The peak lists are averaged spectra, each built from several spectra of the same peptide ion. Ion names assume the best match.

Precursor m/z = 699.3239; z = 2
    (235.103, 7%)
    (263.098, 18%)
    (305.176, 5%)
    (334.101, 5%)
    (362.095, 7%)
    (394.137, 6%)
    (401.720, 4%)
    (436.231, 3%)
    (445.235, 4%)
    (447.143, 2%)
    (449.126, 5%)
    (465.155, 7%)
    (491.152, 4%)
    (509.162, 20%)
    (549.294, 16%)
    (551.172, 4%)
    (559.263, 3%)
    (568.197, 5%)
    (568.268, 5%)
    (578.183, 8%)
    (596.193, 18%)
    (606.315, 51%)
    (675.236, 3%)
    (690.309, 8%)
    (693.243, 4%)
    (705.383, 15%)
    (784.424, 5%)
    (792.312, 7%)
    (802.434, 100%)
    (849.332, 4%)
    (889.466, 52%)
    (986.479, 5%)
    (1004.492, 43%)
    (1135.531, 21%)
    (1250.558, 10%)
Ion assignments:
y3 +GTK: 305.176
y5 +PF: 549.294
y6 +G: 606.315
y7 +V: 705.383
y8 +P: 802.434
y8++: 401.720
y9 +S: 889.466
y9++: 445.235
y10 +D: 1004.492
y11 +M: 1135.531
y11++: 568.268
y12 +D: 1250.558
b2 +FD: 263.098
b3 +M: 394.137
b4 +D: 509.162
b5 +S: 596.193
b6 +P: 693.243
b7 +V: 792.312
b8 +G: 849.332
y8-H2O: 784.424
y9-H2O++: 436.231
y10-H2O: 986.479
y11-H2O++: 559.263
b4-H2O: 491.152
b5-H2O: 578.183
b6-H2O: 675.236
a2: 235.103
a5: 568.197
p-H2O++: 690.309
MDS internal: 334.101
DMD internal: 362.095
DMDS internal: 449.126
Rank 1: FDMDSPVGPFGTK, 99%
Formula: C63H92N14O20S
Matched intensity: 97%
Backbone bonds with an ion: 9 of 12

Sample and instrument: The sample comes from Zea mays. Fragmentation method: CID.